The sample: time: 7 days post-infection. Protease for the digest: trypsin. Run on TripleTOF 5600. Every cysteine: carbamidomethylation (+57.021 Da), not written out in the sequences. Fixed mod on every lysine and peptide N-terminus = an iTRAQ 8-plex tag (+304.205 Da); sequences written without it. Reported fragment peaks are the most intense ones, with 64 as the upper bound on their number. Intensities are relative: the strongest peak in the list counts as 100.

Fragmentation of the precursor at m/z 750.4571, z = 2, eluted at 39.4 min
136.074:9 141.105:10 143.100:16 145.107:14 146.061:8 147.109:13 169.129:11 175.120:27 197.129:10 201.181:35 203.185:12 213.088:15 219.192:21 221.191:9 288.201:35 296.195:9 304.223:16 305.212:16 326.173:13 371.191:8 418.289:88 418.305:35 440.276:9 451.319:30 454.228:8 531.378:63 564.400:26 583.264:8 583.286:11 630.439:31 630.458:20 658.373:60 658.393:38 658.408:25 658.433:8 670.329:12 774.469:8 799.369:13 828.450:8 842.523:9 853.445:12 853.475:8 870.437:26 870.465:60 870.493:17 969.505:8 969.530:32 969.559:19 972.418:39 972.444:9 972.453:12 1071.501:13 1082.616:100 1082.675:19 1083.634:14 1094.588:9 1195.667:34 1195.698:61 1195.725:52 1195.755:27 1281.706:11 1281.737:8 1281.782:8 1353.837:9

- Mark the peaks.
  175.120 = y1 +R, 288.201 = y2 +I, 658.393 = y5 +IQE, 870.465 = y7 +PD, 969.530 = y8 +V, 1082.616 = y9 +L, 418.289 = b1 +L, 531.378 = b2 +L, 842.523 = b5 +VPD, 853.445 = y7-NH3, 1195.698 = b8-NH3, 371.191 = internal IQE, 454.228 = internal PDIQ, 305.212 = tag ion

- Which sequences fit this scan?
  LLVPDIQEIR - 99%